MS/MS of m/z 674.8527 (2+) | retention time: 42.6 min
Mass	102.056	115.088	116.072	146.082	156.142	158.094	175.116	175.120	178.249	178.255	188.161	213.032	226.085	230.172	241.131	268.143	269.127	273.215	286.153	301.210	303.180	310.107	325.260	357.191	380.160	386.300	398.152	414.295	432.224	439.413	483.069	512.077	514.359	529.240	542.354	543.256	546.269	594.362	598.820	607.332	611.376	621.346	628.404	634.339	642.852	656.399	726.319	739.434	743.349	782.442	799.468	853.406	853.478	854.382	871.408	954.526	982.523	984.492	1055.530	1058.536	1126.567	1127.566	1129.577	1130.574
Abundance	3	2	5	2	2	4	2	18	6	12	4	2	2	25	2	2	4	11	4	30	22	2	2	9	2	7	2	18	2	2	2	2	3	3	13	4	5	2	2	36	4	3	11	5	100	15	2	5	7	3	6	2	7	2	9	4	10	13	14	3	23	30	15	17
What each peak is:
- 175.12: y1+ +R
- 303.18: y2+ +Q
- 432.22: y3+ +E
- 546.27: y4+ +N
- 301.21: b1+ +[TMT6plex]-A
- 414.30: b2+ +I
- 542.35: b3+ +Q
- 656.40: b4+ +N
- 158.09: y1-NH3+
- 286.15: y2-NH3+
- 529.24: y4-NH3+
- 743.35: y6-CH4SO+
- 871.41: y7-CH4SO+
- 984.49: y8-CH4SO+
- 739.43: b5-CH4SO+
- 853.48: b6-CH4SO+
- 982.52: b7-CH4SO+
- 273.22: a1+
- 386.30: a2+
- 514.36: a3+
- 628.40: a4+
- 642.85: p-CH4SO++
- 102.06: immonium E
- 230.17: tag ion
Call: [TMT6plex]-AIQNM[Oxidation]NEQR (confidence 0.99)
Monoisotopic mass: 1347.6768 Da
Error: +10.4 ppm
Bond coverage: 8 of 8
Species: Desulfitobacterium hafniense
Termini: one end was not made by the enzyme
Stretches of unproven order: none

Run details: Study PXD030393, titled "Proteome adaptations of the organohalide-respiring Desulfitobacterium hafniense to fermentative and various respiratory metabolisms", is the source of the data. Species sampled: Desulfitobacterium hafniense DCB-2. Sample conditions: strain: DCB-2; material: cells; extract: OFF-Gel peptide fraction; fraction: 07. The peptides come from proteins digested with trypsin. Peptides were fragmented with HCD and the spectra were recorded on Orbitrap Fusion Lumos.